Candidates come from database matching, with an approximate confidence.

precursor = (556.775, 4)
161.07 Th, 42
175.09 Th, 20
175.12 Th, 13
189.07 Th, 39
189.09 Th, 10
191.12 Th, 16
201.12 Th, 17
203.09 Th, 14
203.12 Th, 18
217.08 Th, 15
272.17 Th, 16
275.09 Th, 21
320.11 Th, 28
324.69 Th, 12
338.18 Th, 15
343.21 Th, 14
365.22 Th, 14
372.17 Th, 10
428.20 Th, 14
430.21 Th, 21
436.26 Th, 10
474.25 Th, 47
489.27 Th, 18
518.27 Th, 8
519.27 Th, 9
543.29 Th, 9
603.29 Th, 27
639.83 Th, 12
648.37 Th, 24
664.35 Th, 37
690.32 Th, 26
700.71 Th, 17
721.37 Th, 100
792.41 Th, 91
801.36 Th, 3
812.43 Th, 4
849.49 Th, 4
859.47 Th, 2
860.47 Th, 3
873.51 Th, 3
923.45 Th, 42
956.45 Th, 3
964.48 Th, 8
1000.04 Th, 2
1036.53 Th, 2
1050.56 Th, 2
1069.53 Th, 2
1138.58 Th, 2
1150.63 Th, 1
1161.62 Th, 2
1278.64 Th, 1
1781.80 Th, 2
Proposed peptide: VTHLFDVHSLEQQSEMAPR [almost certain, 99%]
Formula: C96H150N28O31S
Calculated mass: 2223.0743 Da
Matched intensity: 22%
Bonds covered: 10 of 18
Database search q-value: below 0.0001
Peak identities: y1 (175.12), b2 (201.12), y2 (272.17), b3 (338.18), y3 (343.21), y4 (474.25), y5 (603.29), b11²⁺ (639.83), y6 (690.32), y7-NH3 (801.36), b7 (812.43), b11 (1278.64)
Likely interfering peptide: GMMAGPMAAFK (2+, m/z 556.26): b2 (189.07), b3 (320.11), y3 (365.22), y4 (436.26), y6 (664.35), y7 (721.37), y8 (792.41), y9 (923.45)

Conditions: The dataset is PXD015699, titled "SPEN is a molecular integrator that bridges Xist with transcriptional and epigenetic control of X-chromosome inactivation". The origin of the sample is Mus musculus. Sample details: material: nuclear extract; extract: GFP-trap immunoprecipitate. Proteins were cut into peptides with trypsin. Precursors were fragmented using HCD; instrument: Q Exactive HF-X.